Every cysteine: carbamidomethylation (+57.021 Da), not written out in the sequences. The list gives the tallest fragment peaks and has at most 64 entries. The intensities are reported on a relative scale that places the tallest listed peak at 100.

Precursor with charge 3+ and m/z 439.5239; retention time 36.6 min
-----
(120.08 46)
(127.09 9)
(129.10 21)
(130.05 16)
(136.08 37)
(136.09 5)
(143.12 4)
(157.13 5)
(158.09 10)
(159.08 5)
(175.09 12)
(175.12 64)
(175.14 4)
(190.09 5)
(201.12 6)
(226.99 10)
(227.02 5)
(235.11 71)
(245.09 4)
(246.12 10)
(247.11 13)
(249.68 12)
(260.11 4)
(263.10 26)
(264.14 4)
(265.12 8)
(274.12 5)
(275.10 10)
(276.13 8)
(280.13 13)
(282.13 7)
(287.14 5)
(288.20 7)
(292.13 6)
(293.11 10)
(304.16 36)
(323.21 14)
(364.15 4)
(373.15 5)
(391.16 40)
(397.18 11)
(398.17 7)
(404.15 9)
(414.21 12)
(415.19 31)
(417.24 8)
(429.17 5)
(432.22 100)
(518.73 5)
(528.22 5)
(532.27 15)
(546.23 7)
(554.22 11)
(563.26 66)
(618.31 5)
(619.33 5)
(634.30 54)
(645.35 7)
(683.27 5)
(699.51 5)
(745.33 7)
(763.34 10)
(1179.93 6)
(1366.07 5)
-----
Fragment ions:
120.08,F immonium
136.08,Y immonium
158.09,y1-NH3
175.12,y1
235.11,a2
245.09,b2-H2O
260.11,internal-MQ
263.10,b2
264.14,internal-QY-CO
265.12,internal-YE-CO
275.10,internal-YE-H2O
276.13,internal-FQ
282.13,y4 2+
287.14,y2-NH3
292.13,internal-QY
293.11,internal-YE
304.16,y2
364.15,internal-YEA
373.15,b3-H2O
391.16,b3
414.21,y3-H2O
415.19,y3-NH3
432.22,y3
518.73,y8-H2O 2+
546.23,y4-NH3
554.22,b4
563.26,y4
634.30,y5
683.27,b5
745.33,y6-H2O
763.34,y6
What it could be: {"DFQYEAMQER": "very strong, 99%"}
Monoisotopic mass: 1315.5503 Da
Error: -0.3 ppm
Share of listed intensity explained: 72%
Bond coverage: 8 of 9
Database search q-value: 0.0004
Source protein: Tuftelin-interacting protein 11 (TFIP11, Q9UBB9)
Position in protein: 742-751
Taxon: Homo sapiens
Precursor neutral mass: 1315.550 Da
Residues whose order the peaks leave open: D1-F2

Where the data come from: Sample species: Homo sapiens. Proteolysis was carried out with trypsin. Fragment spectra were generated by HCD and measured on Orbitrap Exploris 480.